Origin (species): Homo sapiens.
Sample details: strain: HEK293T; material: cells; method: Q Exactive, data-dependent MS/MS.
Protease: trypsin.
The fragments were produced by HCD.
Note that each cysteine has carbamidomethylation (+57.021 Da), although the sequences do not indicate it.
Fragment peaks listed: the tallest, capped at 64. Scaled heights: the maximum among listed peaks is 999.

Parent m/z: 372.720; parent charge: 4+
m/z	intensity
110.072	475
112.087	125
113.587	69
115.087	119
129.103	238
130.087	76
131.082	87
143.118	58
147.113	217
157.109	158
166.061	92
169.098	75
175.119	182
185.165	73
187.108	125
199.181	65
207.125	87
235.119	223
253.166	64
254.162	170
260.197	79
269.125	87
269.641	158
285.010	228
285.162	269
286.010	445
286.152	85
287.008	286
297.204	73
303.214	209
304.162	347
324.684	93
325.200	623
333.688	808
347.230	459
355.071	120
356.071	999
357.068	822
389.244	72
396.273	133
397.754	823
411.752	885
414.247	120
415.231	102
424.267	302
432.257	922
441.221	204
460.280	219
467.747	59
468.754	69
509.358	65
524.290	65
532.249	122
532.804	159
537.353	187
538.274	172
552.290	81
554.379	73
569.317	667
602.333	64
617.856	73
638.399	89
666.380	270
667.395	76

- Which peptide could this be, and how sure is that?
  RPAVIREPHERK
Certainty: 0.99

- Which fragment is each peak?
  immonium H (110.072); immonium R-NH3 (112.087); y1-H2O+ (129.103); y1-NH3+ (130.087); y1+ (147.113); internal PA (169.098); internal PH-CO (207.125); internal PH (235.119); b2+ (254.162); y4++ (285.162); internal RE (286.152); a3+ (297.204); y2+ (303.214); y5-H2O++ (324.684); b3+ (325.200); y5++ (333.688); b6++ (347.230); a4+ (396.273); b7++ (411.752); y3-H2O+ (414.247); y3-NH3+ (415.231); b4+ (424.267); y3+ (432.257); b8++ (460.280); y7-NH3++ (467.747); a5+ (509.358); y8-NH3++ (524.290); y8++ (532.804); b5+ (537.353); y4-NH3+ (552.290); y4+ (569.317); y10++ (617.856)

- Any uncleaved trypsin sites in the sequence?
  Cleavage was missed after R6 and R11, for a total of 2.